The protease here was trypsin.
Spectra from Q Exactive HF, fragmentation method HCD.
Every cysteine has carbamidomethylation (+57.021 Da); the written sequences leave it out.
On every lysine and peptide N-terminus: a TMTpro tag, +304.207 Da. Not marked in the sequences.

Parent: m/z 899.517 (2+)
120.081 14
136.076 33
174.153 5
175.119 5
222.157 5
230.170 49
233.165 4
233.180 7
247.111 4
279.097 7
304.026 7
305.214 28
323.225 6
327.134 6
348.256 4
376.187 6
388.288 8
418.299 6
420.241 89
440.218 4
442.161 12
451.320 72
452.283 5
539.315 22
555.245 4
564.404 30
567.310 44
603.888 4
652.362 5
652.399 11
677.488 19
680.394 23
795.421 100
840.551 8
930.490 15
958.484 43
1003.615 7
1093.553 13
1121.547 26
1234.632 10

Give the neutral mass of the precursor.
From (m/z − 1.00728) × 2 we get 1797.019 Da.

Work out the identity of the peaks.
451.320 y1 +K | 564.404 y2 +I | 677.488 y3 +L | 840.551 y4 +Y | 1003.615 y5 +Y | 420.241 b1 +D | 567.310 b2 +F | 680.394 b3 +I | 795.421 b4 +D | 958.484 b5 +Y | 1121.547 b6 +Y | 1234.632 b7 +L | 539.315 a2 | 652.399 a3 | 930.490 a5 | 1093.553 a6 | 279.097 DY internal | 327.134 YY internal | 376.187 FID internal | 440.218 YYL internal | 442.161 DYY internal | 555.245 IDYY internal | 120.081 imm(F) | 136.076 imm(Y) | 305.214 whole tag

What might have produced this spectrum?
  DFIDYYLIK [very high, 98%]

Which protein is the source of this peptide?
Cytochrome P450 2C6 (Cyp2c6, P05178), residues 262 to 270; it is shared, with other genes numbering 4.

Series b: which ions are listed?
b1, b2, b3, b4, b5, b6 and b7.

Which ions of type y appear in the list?
y1, y2, y3, y4 and y5.